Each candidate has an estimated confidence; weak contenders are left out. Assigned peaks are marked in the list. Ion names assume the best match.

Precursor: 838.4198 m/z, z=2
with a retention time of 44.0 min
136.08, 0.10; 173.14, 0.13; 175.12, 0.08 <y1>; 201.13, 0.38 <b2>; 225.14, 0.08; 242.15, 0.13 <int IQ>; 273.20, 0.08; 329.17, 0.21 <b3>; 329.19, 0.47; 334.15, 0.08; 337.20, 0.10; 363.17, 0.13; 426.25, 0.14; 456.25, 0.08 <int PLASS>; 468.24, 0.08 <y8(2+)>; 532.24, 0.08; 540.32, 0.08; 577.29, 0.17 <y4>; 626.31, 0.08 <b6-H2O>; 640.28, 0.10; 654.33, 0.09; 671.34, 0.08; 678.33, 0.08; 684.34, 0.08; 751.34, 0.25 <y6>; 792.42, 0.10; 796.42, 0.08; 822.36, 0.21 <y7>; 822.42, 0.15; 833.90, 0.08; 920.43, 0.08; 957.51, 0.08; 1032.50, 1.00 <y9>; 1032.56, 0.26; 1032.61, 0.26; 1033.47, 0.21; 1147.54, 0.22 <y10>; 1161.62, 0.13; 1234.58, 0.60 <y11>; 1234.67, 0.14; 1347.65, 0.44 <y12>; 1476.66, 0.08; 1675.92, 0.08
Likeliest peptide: SIQLSDPLASSSWER (99%)
Monoisotopic mass: 1674.8213 Da; Precursor mass error: +2.2 ppm; Explained intensity: 52%; Bond coverage: 10 of 14; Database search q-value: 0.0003; Observed mass: 1674.825 Da; Residues whose order the peaks leave open: S1-I2, S12-E14

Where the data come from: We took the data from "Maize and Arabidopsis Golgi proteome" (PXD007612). Organisms in this study: Arabidopsis thaliana and Zea mays. The proteins underwent trypsin digestion. MS/MS acquired on TripleTOF 5600.